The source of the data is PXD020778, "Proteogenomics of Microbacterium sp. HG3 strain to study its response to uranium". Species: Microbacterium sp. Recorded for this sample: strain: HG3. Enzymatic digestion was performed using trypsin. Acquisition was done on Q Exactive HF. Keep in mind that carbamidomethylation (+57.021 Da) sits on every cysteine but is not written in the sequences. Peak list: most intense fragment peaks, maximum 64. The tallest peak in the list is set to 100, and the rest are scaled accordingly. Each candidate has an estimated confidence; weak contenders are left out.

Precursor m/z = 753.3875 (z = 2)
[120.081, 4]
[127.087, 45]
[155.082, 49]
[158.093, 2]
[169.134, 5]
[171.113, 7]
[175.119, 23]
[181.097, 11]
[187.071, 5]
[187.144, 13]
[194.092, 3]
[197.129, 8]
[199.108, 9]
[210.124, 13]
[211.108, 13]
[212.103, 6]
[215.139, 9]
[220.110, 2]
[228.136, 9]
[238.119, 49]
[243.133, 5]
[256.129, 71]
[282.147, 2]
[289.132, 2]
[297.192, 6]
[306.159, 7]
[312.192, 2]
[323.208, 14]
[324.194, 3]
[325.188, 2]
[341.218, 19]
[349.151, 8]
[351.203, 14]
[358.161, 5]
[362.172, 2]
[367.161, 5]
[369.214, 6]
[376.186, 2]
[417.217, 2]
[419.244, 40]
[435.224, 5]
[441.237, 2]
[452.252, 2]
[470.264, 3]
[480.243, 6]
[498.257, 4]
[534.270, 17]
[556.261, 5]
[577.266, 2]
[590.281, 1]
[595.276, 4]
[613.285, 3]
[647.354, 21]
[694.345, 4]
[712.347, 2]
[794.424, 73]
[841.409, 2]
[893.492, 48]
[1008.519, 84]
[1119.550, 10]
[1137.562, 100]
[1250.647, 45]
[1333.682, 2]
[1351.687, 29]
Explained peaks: 175.12 is y1, 306.16 is y2, 419.24 is y3, 534.27 is y4, 647.35 is y5, 794.42 is y6, 893.49 is y7, 1008.52 is y8, 1137.56 is y9, 1250.65 is y10, 1351.69 is y11, 155.08 is b2, 256.13 is b3, 369.21 is b4, 498.26 is b5, 613.29 is b6, 712.35 is b7, 158.09 is y1-17, 289.13 is y2-17, 1119.55 is y9-18, 1333.68 is y11-18, 238.12 is b3-18, 351.20 is b4-18, 480.24 is b5-18, 595.28 is b6-18, 694.35 is b7-18, 841.41 is b8-18, 127.09 is a2, 228.14 is a3, 341.22 is a4, 470.26 is a5, 171.11 is internal PT-28, 181.10 is internal PT-18, 187.14 is internal TL-28, 197.13 is internal TL-18, 199.11 is internal PT, 215.14 is internal TL, 243.13 is internal LE, 312.19 is internal PTL, 358.16 is internal LED, 362.17 is internal DVF, 376.19 is internal FID, 441.24 is internal PTLE, 556.26 is internal PTLED, 120.08 is imm. F
Sequences that fit: {"GPTLEDVFIDLMR": 0.99}
Calculated monoisotopic mass: 1504.7596 Da | Mass error: +0.6 ppm | Backbone bonds with an ion: 11 of 12 | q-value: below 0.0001 | Neutral mass: 1504.760 Da